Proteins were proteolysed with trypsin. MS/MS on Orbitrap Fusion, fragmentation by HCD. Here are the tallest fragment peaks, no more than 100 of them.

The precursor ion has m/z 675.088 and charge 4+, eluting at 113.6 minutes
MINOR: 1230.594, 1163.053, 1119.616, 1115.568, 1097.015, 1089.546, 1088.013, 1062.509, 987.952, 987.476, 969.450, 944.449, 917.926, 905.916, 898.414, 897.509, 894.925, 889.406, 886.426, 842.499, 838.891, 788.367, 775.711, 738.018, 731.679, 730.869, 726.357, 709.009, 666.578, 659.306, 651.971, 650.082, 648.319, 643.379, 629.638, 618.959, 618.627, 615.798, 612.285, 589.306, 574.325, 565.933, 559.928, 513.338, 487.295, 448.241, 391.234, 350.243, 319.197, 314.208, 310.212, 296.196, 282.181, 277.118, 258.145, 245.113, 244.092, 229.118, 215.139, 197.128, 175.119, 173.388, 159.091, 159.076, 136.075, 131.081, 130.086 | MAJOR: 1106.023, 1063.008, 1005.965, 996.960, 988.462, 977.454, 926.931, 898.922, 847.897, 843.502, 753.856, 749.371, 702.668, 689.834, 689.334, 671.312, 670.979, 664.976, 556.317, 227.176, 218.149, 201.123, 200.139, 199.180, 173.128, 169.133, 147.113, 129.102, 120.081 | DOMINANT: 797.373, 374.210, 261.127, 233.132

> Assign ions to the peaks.
147.113: y1+ +K | 218.149: y2+ +A | 319.197: y3+ +T | 448.241: y4+ +E | 648.319: y6+ +AE | 749.371: y7+ +T | 886.426: y8+ +H | 987.476: y9+ +T | 1115.568: y10+ +K | 1230.594: y11+ +D | 615.798: y11++ | 689.334: y12++ +F | 753.856: y13++ +E | 797.373: y14++ +S | 847.897: y15++ +T | 898.414: y16++ +T | 926.931: y17++ +G | 977.454: y18++ +T | 651.971: y18+++ | 1005.965: y19++ +G | 670.979: y19+++ | 1062.509: y20++ +L | 1106.023: y21++ +S | 261.127: b2+ +M(+15.99)L | 374.210: b3+ +L | 487.295: b4+ +L | 574.325: b5+ +S | 129.102: y1-H2O+ | 130.086: y1-NH3+ | 200.139: y2-H2O+ | 201.123: y2-NH3+ | 788.367: y14-H2O++ | 838.891: y15-H2O++ | 889.406: y16-H2O++ | 917.926: y17-H2O++ | 996.960: y19-H2O++ | 1097.015: y21-H2O++ | 197.128: b2-CH4SO+ | 310.212: b3-CH4SO+ | 556.317: b5-H2O+ | 233.132: a2+ | 131.081: int(GT-CO) | 159.076: int(GT) | 199.180: int(LL-CO) | 227.176: int(LL) | 258.145: int(SLG) | 277.118: int(EF) | 296.196: int(LLS-H2O) | 314.208: int(LLS) | 120.081: immonium F | 671.312: y19+++ isotope | 689.834: y12++ isotope | 898.922: y16++ isotope | 1063.008: y20++ isotope

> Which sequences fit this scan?
M(+15.99)LLLSLGTGTTSEFDKTHTAEETAK
Estimated confidence: very high